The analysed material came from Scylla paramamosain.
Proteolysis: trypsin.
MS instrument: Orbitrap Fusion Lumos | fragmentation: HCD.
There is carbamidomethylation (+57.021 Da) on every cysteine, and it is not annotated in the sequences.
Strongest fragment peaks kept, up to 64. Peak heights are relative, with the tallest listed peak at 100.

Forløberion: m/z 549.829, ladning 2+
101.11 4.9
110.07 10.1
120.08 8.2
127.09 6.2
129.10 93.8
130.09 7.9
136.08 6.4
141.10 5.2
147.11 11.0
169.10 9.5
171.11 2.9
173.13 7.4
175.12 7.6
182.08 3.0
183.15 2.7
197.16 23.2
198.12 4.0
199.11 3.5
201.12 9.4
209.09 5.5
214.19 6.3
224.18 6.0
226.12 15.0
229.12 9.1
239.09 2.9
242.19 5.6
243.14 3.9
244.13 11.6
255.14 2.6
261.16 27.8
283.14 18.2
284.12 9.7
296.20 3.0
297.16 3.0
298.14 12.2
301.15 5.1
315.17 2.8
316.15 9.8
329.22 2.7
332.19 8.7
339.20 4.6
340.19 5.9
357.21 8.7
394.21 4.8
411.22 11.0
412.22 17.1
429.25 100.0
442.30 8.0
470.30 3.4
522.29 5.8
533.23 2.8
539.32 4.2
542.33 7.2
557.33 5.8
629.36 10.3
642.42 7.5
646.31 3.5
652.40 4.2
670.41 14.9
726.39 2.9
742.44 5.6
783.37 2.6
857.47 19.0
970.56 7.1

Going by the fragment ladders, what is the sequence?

The precursor appears at m/z 549.829 with charge 2+; its neutral mass is 1097.643 Da.

Stepping through the y ions from the C-terminus, beginning from water plus a proton (19.018):
y1 147.11: +128.09 = K
y2 261.16: +114.05 = N
y3 332.19: +71.03 = A
y4 429.25: +97.06 = P
y5 542.33: +113.08 = L/I
y6 629.36: +87.03 = S
y7 742.44: +113.08 = L/I
y8 857.47: +115.03 = D
y9 970.56: +113.09 = L/I
From the end of the y ladder to the whole peptide (MH+): 128.09 = K

b ions in order from the N-terminus, measured from a proton (1.007):
b2 242.19: +241.18 = a gap that could be K + L/I
b3 357.21: +115.02 = D
b4 470.30: +113.09 = L/I
b5 557.33: +87.03 = S
b6 670.41: +113.08 = L/I

The sequence assigned to this spectrum is KIDISLPANK, and its computed mass is 1097.644 Da. The ladders do not distinguish L from I.

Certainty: 0.99
Annotated peaks:
ion	m/z
a1	101.11
y1-H2O	129.10
y1-NH3	130.09
int PA-CO	141.10
y1	147.11
int PA	169.10
int IS-CO	173.13
int IS	201.12
a2	214.19
b2-H2O	224.18
int ID	229.12
b2	242.19
y2-H2O	243.14
y2-NH3	244.13
y2	261.16
int PAN	283.14
int DIS-H2O	298.14
y3-NH3	315.17
int DIS	316.15
a3	329.22
y3	332.19
b3-H2O	339.20
b3-NH3	340.19
b3	357.21
y4-NH3	412.22
y4	429.25
a4	442.30
b4	470.30
b5-H2O	539.32
y5	542.33
b5	557.33
y6	629.36
a6	642.42
b6-H2O	652.40
b6	670.41
y7	742.44
y8	857.47
y9	970.56